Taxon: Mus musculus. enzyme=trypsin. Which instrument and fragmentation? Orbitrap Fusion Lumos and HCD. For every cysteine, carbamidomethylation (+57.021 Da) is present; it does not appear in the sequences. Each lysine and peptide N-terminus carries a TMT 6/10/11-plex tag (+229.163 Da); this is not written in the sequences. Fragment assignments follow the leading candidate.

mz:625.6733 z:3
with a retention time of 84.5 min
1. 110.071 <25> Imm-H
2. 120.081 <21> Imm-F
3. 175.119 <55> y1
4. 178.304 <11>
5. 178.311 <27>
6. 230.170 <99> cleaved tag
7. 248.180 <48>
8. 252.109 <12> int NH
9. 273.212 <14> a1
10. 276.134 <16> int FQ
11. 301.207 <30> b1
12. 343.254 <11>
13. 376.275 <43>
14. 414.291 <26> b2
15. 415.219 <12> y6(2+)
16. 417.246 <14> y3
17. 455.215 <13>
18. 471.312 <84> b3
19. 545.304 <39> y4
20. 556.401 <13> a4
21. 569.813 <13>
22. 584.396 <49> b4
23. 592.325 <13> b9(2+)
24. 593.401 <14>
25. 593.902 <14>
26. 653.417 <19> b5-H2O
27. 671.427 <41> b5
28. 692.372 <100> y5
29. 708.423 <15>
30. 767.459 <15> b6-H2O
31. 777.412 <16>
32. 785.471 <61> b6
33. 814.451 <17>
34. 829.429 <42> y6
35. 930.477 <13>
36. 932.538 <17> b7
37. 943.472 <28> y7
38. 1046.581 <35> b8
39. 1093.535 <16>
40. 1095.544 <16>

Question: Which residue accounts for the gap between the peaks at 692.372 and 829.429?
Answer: It works out to 137.057, which fits histidine (H) (residue mass 137.059).

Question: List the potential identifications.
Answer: {"ALGISNFNHFQIER": 0.99}

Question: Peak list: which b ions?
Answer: b1, b2, b3, b4, b5, b6, b7, b8 and b9.

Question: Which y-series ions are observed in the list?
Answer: y1, y3, y4, y5, y6 and y7.